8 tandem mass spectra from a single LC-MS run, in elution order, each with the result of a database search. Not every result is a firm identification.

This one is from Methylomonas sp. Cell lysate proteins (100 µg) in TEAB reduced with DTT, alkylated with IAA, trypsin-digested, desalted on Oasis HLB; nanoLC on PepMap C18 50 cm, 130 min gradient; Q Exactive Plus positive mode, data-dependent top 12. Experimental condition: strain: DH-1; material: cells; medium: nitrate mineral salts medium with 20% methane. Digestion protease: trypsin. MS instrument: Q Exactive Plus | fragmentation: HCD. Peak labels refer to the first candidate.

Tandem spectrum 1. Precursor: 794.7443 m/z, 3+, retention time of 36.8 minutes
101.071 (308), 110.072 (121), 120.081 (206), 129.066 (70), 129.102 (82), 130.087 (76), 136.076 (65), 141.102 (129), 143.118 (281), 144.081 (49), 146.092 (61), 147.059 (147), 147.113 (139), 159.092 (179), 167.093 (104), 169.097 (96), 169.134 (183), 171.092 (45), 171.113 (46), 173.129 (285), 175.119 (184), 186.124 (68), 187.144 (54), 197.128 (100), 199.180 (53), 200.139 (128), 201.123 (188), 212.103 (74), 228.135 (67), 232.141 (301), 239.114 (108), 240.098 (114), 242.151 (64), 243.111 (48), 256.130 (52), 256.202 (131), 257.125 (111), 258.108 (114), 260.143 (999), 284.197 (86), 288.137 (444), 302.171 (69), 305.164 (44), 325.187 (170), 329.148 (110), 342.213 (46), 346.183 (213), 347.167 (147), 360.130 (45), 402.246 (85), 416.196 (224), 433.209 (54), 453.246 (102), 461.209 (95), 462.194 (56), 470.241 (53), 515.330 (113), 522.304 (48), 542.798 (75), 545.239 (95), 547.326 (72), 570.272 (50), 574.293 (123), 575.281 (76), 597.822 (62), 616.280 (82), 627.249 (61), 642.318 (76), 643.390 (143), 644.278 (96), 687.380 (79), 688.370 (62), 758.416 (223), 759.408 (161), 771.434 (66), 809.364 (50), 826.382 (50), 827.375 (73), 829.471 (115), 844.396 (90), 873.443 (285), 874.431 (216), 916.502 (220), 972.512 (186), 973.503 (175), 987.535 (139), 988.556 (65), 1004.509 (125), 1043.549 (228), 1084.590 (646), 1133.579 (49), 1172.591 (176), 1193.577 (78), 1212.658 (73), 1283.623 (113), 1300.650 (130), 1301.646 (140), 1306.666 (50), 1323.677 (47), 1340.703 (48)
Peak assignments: {"175.119": "y1", "402.246": "y3", "515.330": "y4", "643.390": "y5", "829.471": "y6", "916.502": "y7", "987.535": "y8", "1084.590": "y9", "542.798": "y9 2+", "1212.658": "y10", "1340.703": "y11", "201.123": "b2", "302.171": "b3", "844.396": "b7", "597.822": "y10-H2O 2+", "1323.677": "y11-NH3", "470.241": "b4-H2O", "826.382": "b7-H2O", "827.375": "b7-NH3", "173.129": "a2", "256.130": "PAS internal", "325.187": "QPV internal", "453.246": "QPVQ internal", "570.272": "PASWQ internal", "101.071": "imm. Q", "159.092": "imm. W"}
Best candidate: TVTWNNQPVQQPASWQINLR selected as M+2, probability 99%
Monoisotopic mass: 2379.2084 Da; Observed mass: 2381.211 Da (M+2 peak)

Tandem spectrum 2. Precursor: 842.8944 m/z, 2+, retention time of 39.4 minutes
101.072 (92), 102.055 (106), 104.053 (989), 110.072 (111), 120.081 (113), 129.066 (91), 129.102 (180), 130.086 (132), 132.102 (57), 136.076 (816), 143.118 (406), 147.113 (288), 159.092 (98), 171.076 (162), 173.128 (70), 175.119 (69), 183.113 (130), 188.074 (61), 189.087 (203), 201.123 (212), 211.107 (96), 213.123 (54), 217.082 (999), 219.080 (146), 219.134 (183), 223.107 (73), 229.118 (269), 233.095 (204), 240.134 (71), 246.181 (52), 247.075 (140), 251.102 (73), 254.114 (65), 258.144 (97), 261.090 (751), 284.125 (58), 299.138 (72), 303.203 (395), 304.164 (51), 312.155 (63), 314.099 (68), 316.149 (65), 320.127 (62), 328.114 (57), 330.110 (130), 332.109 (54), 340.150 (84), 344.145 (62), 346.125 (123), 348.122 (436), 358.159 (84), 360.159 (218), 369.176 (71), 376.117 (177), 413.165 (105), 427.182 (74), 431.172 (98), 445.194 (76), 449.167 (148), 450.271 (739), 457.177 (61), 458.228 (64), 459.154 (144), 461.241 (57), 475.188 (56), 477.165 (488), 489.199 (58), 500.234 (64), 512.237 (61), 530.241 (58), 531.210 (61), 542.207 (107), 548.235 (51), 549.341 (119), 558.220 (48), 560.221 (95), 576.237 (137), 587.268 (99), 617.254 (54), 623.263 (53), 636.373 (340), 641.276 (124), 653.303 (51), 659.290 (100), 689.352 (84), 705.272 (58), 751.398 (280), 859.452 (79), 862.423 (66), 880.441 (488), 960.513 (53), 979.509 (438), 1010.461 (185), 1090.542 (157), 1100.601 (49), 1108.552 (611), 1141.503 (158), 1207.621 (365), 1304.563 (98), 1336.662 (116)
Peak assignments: {"147.113": "y1", "246.181": "y2", "303.203": "y3", "450.271": "y4", "549.341": "y5", "636.373": "y6", "751.398": "y7", "880.441": "y8", "979.509": "y9", "1108.552": "y10", "1207.621": "y11", "1336.662": "y12", "217.082": "b2", "348.122": "b3", "477.165": "b4", "576.237": "b5", "705.272": "b6", "129.102": "y1-H2O", "130.086": "y1-NH3", "862.423": "y8-H2O", "1090.542": "y10-H2O", "330.110": "b3-H2O", "459.154": "b4-H2O", "558.220": "b5-H2O", "189.087": "a2", "320.127": "a3", "449.167": "a4", "548.235": "a5", "201.123": "EV-CO internal", "211.107": "EV-H2O internal", "219.080": "DM-CO internal", "229.118": "EV internal", "233.095": "ME-CO internal", "247.075": "DM internal", "261.090": "ME internal", "304.164": "VFG internal", "314.099": "EDS-H2O internal", "332.109": "EDS internal", "340.150": "EVE-H2O internal", "344.145": "VED internal", "358.159": "EVE internal", "360.159": "MEV internal", "376.117": "DME internal", "475.188": "DMEV internal", "489.199": "MEVE internal", "102.055": "imm. E", "104.053": "imm. M", "120.081": "imm. F"}
Best candidate: TDMEVEVEDSVFGVK selected as M+1, probability 99%
Monoisotopic mass: 1682.7709 Da; Observed mass: 1683.774 Da (M+1 peak)

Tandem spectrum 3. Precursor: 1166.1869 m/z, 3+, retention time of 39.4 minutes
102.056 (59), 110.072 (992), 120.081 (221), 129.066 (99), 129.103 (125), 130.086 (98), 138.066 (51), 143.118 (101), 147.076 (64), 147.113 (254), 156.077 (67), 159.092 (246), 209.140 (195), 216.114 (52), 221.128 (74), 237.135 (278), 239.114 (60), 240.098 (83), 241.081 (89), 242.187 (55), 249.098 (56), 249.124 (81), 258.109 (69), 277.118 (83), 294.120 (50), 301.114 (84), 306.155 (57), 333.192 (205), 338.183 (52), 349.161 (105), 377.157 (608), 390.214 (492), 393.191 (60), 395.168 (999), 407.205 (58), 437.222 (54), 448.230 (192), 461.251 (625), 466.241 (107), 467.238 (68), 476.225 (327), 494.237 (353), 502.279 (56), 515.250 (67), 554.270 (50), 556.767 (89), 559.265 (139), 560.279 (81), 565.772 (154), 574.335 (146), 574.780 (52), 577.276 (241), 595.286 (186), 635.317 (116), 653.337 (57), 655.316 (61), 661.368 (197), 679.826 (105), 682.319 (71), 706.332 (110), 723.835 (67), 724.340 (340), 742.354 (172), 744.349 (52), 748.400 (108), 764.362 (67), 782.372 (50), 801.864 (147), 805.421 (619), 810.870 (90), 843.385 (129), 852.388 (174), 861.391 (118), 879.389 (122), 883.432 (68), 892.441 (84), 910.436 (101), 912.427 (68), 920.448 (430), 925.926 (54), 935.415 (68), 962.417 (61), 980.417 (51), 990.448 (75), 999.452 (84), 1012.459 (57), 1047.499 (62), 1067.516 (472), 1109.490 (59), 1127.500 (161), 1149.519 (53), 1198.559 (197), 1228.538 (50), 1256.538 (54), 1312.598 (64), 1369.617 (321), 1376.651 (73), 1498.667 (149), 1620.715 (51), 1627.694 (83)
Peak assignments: {"147.113": "y1", "333.192": "y2", "390.214": "y3", "461.251": "y4", "574.335": "y5", "661.368": "y6", "748.400": "y7", "805.421": "y8", "920.448": "y9", "1067.516": "y10", "1198.559": "y11", "1312.598": "y12", "1369.617": "y13", "1498.667": "y14", "1627.694": "y15", "258.109": "b2", "395.168": "b3", "494.237": "b4", "595.286": "b5", "742.354": "b6", "910.436": "b8", "1047.499": "b9", "574.780": "b10 2+", "1376.651": "b12", "1620.715": "b14", "810.870": "b14 2+", "861.391": "b15 2+", "999.452": "b17 2+", "129.103": "y1-H2O", "130.086": "y1-NH3", "879.389": "y16-NH3 2+", "240.098": "b2-H2O", "241.081": "b2-NH3", "377.157": "b3-H2O", "476.225": "b4-H2O", "577.276": "b5-H2O", "724.340": "b6-H2O", "892.441": "b8-H2O", "515.250": "b9-H2O 2+", "565.772": "b10-H2O 2+", "679.826": "b12-H2O 2+", "744.349": "b13-H2O 2+", "801.864": "b14-H2O 2+", "852.388": "b15-H2O 2+", "925.926": "b16-H2O 2+", "990.448": "b17-H2O 2+", "102.056": "a1", "466.241": "a4", "129.066": "AG internal", "209.140": "HV-CO internal", "221.128": "TF-CO internal", "237.135": "HV internal", "239.114": "HT internal", "249.124": "TF internal", "277.118": "FE internal", "301.114": "EGN internal", "306.155": "PAH internal", "338.183": "HVT internal", "407.205": "PAHT internal", "635.317": "PAHTID internal", "110.072": "imm. H", "120.081": "imm. F", "159.092": "imm. W"}
Best candidate: EQHVTFPAHTIDEDTFEEGNMFDGSSIAGWK selected as M+1, probability 99%
Monoisotopic mass: 3494.5361 Da; Observed mass: 3495.539 Da (M+1 peak)

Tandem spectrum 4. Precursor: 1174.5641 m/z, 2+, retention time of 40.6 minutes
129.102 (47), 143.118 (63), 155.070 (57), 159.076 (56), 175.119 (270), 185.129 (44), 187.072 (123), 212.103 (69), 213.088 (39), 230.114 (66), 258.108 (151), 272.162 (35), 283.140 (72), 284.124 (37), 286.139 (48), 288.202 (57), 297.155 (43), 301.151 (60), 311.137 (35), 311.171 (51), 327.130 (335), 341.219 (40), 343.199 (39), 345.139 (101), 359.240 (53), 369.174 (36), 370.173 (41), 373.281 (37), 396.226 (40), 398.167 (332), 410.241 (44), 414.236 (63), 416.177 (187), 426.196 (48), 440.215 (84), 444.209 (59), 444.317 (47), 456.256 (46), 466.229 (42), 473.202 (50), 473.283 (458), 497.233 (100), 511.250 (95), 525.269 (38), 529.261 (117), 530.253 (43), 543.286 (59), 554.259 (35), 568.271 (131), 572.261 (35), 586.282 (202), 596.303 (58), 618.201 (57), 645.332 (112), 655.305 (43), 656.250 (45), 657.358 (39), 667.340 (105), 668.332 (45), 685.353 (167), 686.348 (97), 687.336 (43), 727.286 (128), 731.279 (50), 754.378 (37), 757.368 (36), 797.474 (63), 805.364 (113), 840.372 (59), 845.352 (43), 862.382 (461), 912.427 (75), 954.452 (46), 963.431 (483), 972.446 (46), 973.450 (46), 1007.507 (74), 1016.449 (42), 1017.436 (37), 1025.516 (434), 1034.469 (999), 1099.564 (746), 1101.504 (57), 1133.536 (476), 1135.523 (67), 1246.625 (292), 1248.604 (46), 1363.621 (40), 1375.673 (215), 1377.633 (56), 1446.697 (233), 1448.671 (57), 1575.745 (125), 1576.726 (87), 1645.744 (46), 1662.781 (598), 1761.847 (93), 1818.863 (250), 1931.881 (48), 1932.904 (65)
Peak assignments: {"175.119": "y1", "288.202": "y2", "359.240": "y3", "473.283": "y4", "645.332": "y6", "805.364": "y7", "862.382": "y8", "963.431": "y9", "1034.469": "y10", "1133.536": "y11", "1246.625": "y12", "1375.673": "y13", "1446.697": "y14", "1575.745": "y15", "1662.781": "y16", "1761.847": "y17", "1818.863": "y18", "187.072": "b2", "258.108": "b3", "345.139": "b4", "416.177": "b5", "529.261": "b6", "586.282": "b7", "685.353": "b8", "1101.504": "b12", "456.256": "y4-NH3", "845.352": "y8-NH3", "1016.449": "y10-H2O", "1017.436": "y10-NH3", "1645.744": "y16-NH3", "327.130": "b4-H2O", "398.167": "b5-H2O", "511.250": "b6-H2O", "568.271": "b7-H2O", "667.340": "b8-H2O", "754.378": "b9-H2O", "954.452": "b11-H2O", "159.076": "a2", "230.114": "a3", "657.358": "a8", "185.129": "AL internal", "272.162": "SAL internal", "301.151": "AASA internal", "341.219": "ALGV internal", "343.199": "ASAL internal"}
Best candidate: DAASALGVSEAELVATGC[Carbamidomethyl]GDNAIR selected as M+1, probability 99%
Monoisotopic mass: 2346.1122 Da; Observed mass: 2347.114 Da (M+1 peak)

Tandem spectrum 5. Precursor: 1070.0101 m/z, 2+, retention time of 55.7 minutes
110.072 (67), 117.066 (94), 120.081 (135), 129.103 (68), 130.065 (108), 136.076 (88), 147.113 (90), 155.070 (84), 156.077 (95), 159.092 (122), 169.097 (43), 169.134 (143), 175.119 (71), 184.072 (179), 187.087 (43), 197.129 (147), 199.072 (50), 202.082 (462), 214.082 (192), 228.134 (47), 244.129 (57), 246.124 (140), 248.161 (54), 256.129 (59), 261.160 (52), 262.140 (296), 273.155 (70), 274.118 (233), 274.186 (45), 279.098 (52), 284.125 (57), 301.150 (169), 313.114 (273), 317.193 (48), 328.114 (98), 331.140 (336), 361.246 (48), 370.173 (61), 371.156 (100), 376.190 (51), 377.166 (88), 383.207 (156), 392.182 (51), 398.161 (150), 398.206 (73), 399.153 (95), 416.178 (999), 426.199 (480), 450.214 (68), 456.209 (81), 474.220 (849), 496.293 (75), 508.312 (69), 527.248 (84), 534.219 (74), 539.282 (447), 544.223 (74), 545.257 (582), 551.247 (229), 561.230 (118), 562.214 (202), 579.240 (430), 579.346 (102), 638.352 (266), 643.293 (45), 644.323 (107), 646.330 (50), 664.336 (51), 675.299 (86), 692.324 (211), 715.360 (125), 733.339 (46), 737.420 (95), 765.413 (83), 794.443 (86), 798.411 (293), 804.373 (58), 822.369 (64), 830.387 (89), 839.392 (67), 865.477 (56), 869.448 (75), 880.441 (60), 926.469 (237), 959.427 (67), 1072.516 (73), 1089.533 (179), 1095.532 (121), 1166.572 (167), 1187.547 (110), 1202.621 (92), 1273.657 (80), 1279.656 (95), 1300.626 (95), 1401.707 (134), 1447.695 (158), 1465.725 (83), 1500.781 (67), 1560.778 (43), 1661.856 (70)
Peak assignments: {"147.113": "y1", "262.140": "y2", "377.166": "y3", "474.220": "y4", "545.257": "y5", "644.323": "y6", "715.360": "y7", "830.387": "y8", "959.427": "y9", "1072.516": "y10", "1187.547": "y11", "1300.626": "y12", "1447.695": "y13", "1560.778": "y14", "202.082": "b2", "301.150": "b3", "416.178": "b4", "579.240": "b5", "692.324": "b6", "839.392": "b7", "129.103": "y1-H2O", "244.129": "y2-H2O", "456.209": "y4-H2O", "527.248": "y5-H2O", "184.072": "b2-H2O", "561.230": "b5-H2O", "117.066": "a1", "273.155": "a3", "551.247": "a5", "169.097": "AP internal", "261.160": "IF internal", "279.098": "DY internal", "284.125": "APD internal", "328.114": "PDD internal", "392.182": "DYI internal", "399.153": "APDD internal", "120.081": "imm. F", "136.076": "imm. Y"}
Best candidate: [Carbamidomethyl]-SGVDYIFLDLEDAVAPDDK, probability 60%; else anything else, probability 40%
Observed mass: 2138.006 Da

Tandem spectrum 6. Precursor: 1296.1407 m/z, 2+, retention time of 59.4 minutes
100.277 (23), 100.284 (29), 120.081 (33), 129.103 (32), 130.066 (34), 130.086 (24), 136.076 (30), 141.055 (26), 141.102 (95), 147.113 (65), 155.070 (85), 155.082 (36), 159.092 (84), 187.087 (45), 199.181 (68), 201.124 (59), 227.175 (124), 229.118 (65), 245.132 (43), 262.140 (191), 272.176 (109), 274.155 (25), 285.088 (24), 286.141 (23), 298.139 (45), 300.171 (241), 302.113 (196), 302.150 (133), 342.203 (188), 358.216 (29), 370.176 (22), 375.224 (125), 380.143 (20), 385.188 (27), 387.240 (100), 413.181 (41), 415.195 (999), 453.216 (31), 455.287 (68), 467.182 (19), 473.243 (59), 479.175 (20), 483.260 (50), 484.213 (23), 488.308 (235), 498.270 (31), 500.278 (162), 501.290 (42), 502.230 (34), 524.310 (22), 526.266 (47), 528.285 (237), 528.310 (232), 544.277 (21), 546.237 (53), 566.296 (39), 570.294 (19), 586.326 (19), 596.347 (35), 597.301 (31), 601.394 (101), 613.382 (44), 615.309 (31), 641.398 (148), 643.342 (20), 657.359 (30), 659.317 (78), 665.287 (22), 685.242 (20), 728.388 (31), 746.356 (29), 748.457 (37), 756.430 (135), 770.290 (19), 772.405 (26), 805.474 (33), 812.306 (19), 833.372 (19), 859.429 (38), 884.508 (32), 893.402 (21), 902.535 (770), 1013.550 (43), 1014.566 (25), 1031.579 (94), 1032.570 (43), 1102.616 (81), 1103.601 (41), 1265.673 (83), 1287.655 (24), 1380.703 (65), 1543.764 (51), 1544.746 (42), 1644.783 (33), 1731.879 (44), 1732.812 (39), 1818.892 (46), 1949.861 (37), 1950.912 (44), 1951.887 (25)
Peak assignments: {"147.113": "y1", "262.140": "y2", "375.224": "y3", "488.308": "y4", "601.394": "y5", "748.457": "y6", "805.474": "y7", "902.535": "y8", "1031.579": "y9", "1102.616": "y10", "1265.673": "y11", "1380.703": "y12", "1543.764": "y13", "1818.892": "y16", "300.171": "b2", "415.195": "b3", "528.285": "b4", "772.405": "b6", "859.429": "b7", "129.103": "y1-H2O", "130.086": "y1-NH3", "884.508": "y8-H2O", "1013.550": "y9-H2O", "1014.566": "y9-NH3", "272.176": "a2", "155.082": "PG internal", "199.181": "II-CO internal", "201.124": "DI-CO internal", "227.175": "II internal", "229.118": "DI internal", "245.132": "IM internal", "298.139": "AEP internal", "302.113": "WD internal", "302.150": "PGF internal", "342.203": "DII internal", "358.216": "IIM internal", "380.143": "TYD internal", "455.287": "ILID internal", "473.243": "DIIM internal", "479.175": "DYAE internal", "641.398": "PGFILI internal", "120.081": "imm. F", "136.076": "imm. Y", "159.092": "imm. W"}
Best candidate: LWDIIMSSTYDYAEPGFILIDK selected as M+1, probability 98%
Monoisotopic mass: 2589.2713 Da; Observed mass: 2590.267 Da (M+1 peak)

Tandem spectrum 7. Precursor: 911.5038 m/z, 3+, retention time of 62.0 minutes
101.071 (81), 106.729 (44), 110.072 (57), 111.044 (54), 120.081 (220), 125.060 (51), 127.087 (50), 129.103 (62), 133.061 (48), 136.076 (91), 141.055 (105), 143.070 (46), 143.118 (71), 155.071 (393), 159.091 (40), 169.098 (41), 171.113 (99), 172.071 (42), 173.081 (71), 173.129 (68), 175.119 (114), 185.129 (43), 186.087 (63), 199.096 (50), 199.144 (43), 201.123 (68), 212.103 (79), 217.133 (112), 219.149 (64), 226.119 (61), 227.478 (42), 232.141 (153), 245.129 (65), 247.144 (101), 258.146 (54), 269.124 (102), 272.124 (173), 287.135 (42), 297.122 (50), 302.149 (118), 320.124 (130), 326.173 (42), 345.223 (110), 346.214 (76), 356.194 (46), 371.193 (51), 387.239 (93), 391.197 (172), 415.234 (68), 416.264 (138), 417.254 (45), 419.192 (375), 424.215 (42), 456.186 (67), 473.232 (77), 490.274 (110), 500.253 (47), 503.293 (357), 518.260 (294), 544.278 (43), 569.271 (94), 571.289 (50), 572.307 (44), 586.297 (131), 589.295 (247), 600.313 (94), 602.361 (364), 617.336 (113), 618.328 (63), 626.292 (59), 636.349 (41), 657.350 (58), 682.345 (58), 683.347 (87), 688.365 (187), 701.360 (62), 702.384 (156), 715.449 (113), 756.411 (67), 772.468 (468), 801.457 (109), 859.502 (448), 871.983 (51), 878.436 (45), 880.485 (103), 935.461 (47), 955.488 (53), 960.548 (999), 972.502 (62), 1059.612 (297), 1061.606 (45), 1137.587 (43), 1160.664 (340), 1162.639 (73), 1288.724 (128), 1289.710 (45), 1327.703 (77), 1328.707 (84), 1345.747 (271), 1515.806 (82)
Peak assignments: {"175.119": "y1", "232.141": "y2", "345.223": "y3", "416.264": "y4", "503.293": "y5", "602.361": "y6", "715.449": "y7", "772.468": "y8", "859.502": "y9", "960.548": "y10", "1059.612": "y11", "1160.664": "y12", "1288.724": "y13", "1345.747": "y14", "880.485": "y18 2+", "272.124": "b3", "419.192": "b4", "518.260": "b5", "617.336": "b6", "688.365": "b7", "801.457": "b8", "972.502": "b10", "636.349": "y13-NH3 2+", "1328.707": "y14-NH3", "871.983": "y18-NH3 2+", "500.253": "b5-H2O", "955.488": "b10-NH3", "129.103": "a2", "391.197": "a4", "143.118": "VA-CO internal", "171.113": "VA internal", "172.071": "GN internal", "173.129": "TV-CO internal", "185.129": "AI internal", "186.087": "GQ internal", "199.144": "VV internal", "201.123": "TV internal", "212.103": "NP internal", "217.133": "PF-CO internal", "219.149": "FV-CO internal", "245.129": "PF internal", "247.144": "FV internal", "258.146": "SGI internal", "269.124": "GNP internal", "287.135": "GQT internal", "302.149": "PFG internal", "320.124": "GDF internal", "346.214": "FVV internal", "356.194": "AIGN internal", "415.234": "PFGL internal", "600.313": "PFGLGQ internal", "101.071": "imm. Q", "120.081": "imm. F"}
Best candidate: VGDFVVAIGNPFGLGQTVTSGIVSALGR selected as M+1, probability 90%
Monoisotopic mass: 2730.4705 Da; Observed mass: 2731.490 Da (M+1 peak)

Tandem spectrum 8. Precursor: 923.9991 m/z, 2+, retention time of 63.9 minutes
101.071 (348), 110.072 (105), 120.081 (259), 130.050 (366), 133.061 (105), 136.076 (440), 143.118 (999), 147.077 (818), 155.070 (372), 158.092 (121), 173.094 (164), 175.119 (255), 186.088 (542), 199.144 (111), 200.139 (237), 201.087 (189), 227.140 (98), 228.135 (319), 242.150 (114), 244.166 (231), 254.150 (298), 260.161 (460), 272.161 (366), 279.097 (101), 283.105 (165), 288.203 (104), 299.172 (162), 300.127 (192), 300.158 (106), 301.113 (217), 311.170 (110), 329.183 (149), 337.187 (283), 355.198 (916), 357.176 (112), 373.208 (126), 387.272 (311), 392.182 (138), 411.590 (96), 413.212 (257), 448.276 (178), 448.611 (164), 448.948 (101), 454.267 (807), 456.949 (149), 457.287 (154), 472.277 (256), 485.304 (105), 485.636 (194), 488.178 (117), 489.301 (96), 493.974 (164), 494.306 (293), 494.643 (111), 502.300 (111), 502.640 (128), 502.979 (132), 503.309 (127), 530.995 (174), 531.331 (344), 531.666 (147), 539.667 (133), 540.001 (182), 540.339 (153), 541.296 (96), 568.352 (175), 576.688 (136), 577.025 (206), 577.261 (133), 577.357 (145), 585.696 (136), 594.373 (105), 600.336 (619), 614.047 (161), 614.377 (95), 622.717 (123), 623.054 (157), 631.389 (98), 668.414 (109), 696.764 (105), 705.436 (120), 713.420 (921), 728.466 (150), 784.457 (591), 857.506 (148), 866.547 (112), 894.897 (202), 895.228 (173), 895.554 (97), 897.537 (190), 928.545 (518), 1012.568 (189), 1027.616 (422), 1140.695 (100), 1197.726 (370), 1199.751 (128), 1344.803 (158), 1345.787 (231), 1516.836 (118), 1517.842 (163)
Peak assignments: {"147.077": "y1", "260.161": "y2", "272.161": "b2", "373.208": "b3", "472.277": "b4", "600.336": "b5", "713.420": "b6", "784.457": "b7", "897.537": "b8", "1012.568": "b9", "130.050": "y1-NH3", "242.150": "y2-H2O", "357.176": "y3-NH3", "254.150": "b2-H2O", "355.198": "b3-H2O", "454.267": "b4-H2O", "143.118": "a1", "244.166": "a2", "299.172": "INA internal", "300.158": "AID internal", "311.170": "TVQ-H2O internal", "329.183": "TVQ internal", "392.182": "IDY internal", "413.212": "INAN internal", "101.071": "imm. Q", "136.076": "imm. Y"}
Best candidate: [Carbamidomethyl]-ITTVQLAIDYINANLQ, probability 75%; else anything else, probability 25%
Observed mass: 1845.984 Da